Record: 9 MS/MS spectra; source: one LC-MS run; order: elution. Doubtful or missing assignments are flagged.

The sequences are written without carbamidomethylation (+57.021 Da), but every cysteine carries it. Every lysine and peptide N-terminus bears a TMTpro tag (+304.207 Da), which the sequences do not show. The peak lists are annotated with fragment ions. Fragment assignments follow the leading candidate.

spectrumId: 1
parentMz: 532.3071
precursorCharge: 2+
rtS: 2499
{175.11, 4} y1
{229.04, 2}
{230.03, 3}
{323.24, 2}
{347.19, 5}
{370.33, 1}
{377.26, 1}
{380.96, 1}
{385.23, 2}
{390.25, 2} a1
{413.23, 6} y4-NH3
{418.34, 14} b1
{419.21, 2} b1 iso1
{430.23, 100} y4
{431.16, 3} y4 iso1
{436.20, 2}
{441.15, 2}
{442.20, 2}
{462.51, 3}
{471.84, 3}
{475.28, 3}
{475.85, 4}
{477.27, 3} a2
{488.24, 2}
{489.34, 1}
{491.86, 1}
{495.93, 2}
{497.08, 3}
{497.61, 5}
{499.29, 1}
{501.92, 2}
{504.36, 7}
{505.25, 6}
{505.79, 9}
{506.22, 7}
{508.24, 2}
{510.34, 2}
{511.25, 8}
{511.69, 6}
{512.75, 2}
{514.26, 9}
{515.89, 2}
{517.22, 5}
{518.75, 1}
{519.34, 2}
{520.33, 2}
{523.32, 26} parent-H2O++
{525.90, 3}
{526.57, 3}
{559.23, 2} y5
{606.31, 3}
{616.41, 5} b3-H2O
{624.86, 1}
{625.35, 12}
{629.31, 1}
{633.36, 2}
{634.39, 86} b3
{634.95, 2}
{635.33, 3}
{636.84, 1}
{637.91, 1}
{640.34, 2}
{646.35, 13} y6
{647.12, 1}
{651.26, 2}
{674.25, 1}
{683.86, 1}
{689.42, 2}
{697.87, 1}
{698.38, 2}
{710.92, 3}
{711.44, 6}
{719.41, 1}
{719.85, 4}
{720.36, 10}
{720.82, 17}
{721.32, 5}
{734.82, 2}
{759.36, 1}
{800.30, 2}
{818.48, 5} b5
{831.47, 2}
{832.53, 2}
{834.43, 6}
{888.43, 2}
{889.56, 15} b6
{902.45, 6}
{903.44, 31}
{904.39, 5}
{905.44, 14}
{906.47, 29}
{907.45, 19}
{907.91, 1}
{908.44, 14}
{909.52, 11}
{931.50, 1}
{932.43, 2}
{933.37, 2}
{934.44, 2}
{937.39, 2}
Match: ISEPSAR
Certainty: moderate

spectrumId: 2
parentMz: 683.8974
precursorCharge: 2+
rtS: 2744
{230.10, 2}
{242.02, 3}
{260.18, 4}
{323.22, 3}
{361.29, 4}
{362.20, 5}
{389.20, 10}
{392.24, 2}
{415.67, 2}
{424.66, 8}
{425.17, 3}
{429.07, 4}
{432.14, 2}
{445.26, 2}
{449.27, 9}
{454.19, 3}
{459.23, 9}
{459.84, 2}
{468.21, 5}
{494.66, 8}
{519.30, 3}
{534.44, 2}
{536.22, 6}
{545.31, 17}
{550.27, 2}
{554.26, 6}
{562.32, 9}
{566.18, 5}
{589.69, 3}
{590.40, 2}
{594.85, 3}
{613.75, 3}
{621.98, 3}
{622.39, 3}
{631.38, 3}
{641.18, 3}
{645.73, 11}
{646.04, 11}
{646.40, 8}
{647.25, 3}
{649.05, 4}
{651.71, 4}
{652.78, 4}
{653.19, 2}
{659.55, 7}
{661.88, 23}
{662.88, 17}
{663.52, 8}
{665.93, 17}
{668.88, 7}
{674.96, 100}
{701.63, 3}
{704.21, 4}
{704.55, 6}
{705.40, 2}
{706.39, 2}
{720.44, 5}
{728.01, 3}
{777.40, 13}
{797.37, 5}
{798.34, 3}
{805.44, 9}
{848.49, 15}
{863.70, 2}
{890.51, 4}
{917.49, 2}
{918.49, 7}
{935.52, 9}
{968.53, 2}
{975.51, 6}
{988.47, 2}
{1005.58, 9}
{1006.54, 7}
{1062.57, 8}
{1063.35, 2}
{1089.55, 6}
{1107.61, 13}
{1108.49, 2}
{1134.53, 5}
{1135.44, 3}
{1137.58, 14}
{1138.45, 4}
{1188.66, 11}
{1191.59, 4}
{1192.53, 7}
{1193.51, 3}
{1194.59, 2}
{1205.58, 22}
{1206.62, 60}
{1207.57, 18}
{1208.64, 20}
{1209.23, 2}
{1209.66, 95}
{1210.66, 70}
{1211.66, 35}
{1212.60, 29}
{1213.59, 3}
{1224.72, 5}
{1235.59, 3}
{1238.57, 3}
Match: no peptide assigned

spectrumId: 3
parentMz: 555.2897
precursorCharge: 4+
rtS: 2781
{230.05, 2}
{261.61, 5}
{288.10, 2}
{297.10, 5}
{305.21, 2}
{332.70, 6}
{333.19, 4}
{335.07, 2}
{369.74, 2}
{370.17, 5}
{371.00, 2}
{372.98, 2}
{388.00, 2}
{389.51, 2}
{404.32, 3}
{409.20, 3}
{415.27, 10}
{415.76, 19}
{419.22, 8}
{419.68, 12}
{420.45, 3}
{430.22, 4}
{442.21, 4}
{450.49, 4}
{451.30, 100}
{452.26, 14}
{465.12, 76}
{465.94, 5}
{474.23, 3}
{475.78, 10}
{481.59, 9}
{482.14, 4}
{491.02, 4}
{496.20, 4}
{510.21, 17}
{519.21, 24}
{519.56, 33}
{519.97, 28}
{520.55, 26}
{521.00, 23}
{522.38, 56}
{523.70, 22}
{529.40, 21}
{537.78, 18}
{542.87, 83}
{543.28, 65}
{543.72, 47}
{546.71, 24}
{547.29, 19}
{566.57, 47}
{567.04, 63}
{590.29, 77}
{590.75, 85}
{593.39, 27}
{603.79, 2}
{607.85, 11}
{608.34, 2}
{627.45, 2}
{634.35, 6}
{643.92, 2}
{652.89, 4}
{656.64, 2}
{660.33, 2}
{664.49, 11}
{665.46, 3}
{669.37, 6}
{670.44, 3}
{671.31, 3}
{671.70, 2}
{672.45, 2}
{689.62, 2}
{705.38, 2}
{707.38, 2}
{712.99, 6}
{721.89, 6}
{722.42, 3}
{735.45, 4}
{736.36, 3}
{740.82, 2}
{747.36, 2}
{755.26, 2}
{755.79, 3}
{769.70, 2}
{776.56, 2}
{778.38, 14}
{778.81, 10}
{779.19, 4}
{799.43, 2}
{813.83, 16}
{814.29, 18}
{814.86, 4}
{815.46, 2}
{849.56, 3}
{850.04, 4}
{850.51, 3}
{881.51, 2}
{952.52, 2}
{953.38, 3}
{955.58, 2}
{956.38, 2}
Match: unassigned

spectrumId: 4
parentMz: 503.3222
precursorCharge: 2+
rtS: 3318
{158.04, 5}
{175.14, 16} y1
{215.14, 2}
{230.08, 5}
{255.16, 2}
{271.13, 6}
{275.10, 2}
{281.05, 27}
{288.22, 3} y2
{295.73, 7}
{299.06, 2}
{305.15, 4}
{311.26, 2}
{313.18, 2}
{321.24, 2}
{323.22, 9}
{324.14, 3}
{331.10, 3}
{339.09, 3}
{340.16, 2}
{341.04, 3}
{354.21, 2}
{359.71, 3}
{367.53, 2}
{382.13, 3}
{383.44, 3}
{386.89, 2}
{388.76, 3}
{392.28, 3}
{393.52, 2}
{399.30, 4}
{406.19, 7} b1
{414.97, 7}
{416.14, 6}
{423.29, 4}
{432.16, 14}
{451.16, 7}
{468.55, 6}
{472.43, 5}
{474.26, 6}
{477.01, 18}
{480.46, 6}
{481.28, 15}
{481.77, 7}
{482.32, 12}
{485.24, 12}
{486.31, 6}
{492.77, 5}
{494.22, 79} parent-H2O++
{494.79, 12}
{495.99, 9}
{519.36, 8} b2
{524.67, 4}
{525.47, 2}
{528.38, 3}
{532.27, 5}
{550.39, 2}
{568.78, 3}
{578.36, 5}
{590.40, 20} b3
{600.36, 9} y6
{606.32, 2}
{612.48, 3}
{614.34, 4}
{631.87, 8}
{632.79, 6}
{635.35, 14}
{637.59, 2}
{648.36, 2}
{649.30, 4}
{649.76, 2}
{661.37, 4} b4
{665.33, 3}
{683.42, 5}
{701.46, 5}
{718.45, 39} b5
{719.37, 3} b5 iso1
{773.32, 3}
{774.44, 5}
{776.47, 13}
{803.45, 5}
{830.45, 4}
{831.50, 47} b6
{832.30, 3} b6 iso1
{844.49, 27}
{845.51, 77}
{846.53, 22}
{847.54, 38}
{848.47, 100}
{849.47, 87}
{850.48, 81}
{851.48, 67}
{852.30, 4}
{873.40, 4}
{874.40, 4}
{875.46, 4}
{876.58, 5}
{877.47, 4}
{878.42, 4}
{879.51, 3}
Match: TIAAGLR
Certainty: very weak
Competing matches: TLAGALR (very weak)

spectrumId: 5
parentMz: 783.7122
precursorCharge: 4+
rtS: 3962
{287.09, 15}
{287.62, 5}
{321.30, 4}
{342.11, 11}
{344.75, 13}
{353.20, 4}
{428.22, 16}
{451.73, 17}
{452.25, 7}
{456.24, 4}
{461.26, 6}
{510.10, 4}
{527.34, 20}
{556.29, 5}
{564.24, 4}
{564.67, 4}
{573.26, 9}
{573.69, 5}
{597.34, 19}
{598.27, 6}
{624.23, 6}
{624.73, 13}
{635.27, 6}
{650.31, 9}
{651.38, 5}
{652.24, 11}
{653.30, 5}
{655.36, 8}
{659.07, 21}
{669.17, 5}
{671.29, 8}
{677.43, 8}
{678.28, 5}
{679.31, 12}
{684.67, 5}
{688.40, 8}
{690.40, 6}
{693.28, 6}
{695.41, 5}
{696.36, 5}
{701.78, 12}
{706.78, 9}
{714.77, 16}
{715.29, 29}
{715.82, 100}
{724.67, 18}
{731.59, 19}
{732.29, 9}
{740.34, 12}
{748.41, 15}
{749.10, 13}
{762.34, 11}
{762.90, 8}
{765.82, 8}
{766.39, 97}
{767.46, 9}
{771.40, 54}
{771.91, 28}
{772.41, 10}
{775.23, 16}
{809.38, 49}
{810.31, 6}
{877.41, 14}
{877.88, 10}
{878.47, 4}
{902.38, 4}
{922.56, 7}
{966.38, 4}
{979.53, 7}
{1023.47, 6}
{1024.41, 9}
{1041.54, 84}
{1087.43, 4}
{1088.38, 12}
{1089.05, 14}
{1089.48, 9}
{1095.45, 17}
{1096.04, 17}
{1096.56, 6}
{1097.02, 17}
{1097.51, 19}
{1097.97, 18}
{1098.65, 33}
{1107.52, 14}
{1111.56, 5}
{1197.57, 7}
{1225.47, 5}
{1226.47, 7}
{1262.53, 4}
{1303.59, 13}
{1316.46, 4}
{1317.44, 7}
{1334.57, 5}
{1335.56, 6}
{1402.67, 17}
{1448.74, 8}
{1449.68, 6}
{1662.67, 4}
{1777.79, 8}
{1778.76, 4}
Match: no confident match

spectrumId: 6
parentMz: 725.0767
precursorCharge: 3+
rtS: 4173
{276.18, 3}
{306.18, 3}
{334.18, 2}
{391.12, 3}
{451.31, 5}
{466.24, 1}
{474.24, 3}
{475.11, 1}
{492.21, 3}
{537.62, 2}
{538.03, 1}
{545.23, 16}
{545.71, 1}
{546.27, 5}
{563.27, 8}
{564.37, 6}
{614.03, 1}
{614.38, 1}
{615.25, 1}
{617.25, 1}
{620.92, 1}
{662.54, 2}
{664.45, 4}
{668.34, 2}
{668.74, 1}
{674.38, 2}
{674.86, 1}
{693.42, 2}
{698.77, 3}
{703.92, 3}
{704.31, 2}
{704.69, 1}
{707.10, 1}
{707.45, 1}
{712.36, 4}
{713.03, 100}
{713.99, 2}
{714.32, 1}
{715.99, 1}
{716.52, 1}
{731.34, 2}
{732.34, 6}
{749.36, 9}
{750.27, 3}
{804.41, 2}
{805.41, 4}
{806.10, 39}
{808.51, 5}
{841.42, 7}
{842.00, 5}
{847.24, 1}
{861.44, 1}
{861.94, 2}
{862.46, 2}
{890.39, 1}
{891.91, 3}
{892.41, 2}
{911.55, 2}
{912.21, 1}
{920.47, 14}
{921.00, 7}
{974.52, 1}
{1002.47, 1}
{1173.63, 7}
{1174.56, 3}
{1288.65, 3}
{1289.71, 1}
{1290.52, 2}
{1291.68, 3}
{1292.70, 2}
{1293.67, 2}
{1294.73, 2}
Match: no confident match

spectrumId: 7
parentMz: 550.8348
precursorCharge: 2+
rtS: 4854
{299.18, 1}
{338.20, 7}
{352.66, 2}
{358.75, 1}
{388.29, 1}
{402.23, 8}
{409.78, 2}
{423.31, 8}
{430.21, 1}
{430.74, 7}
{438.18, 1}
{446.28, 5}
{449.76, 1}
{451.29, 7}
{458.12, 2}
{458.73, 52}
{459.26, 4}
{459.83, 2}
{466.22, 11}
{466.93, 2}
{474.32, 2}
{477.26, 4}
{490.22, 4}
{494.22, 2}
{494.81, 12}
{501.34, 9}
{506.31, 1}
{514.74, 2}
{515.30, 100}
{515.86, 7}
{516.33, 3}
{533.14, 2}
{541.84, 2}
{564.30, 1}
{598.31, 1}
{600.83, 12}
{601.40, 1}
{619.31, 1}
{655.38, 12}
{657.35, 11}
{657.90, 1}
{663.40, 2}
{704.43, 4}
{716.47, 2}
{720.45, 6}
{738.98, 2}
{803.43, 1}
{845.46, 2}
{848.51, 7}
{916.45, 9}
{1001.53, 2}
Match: no reliable match

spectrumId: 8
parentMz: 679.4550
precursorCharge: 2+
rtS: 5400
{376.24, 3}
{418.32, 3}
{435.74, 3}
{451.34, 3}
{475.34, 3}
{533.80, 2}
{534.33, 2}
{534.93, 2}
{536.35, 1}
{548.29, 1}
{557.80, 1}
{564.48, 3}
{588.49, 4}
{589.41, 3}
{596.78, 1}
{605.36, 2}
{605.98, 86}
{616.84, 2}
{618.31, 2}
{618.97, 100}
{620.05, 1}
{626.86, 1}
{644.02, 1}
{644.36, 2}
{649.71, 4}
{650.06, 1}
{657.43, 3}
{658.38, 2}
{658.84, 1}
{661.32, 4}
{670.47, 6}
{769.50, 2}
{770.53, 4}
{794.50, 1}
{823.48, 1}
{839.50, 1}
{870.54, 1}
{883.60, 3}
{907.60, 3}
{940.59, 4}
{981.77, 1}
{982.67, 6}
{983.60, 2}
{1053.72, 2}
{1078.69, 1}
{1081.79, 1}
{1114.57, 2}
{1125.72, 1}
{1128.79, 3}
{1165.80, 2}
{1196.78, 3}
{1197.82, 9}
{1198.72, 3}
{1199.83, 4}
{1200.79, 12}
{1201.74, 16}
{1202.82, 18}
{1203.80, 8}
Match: no confident match

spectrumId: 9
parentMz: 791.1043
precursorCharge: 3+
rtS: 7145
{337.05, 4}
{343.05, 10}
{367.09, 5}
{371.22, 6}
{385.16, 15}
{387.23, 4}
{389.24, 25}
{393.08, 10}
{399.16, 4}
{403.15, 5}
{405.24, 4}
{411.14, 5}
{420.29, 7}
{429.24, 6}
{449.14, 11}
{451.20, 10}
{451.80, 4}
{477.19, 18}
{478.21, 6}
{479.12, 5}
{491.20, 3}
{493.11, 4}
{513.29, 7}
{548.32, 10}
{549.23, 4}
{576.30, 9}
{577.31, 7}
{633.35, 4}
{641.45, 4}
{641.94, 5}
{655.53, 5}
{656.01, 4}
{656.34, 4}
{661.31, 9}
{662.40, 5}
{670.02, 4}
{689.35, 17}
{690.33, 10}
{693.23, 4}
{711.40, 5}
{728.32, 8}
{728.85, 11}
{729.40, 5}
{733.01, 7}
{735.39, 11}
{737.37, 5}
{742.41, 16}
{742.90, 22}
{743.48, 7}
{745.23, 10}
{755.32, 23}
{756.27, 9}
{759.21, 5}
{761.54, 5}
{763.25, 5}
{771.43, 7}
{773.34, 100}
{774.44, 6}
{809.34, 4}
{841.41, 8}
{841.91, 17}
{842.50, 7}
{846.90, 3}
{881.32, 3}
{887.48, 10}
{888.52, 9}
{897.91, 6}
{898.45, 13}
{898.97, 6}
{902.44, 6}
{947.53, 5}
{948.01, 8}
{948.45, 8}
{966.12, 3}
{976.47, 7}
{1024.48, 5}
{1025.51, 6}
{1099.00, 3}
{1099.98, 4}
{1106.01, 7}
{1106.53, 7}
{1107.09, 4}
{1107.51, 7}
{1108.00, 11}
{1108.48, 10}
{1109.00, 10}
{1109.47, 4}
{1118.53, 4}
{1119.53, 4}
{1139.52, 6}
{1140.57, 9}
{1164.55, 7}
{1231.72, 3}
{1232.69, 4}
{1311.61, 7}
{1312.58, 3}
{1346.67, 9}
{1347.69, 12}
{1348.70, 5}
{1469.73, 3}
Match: unassigned

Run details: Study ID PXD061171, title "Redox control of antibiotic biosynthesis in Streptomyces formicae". The sample is from Streptomyces formicae. The proteins underwent trypsin digestion. How were the spectra acquired? On Orbitrap Eclipse, using CID. Fragments were measured at unit resolution, so match them within 0.5 m/z.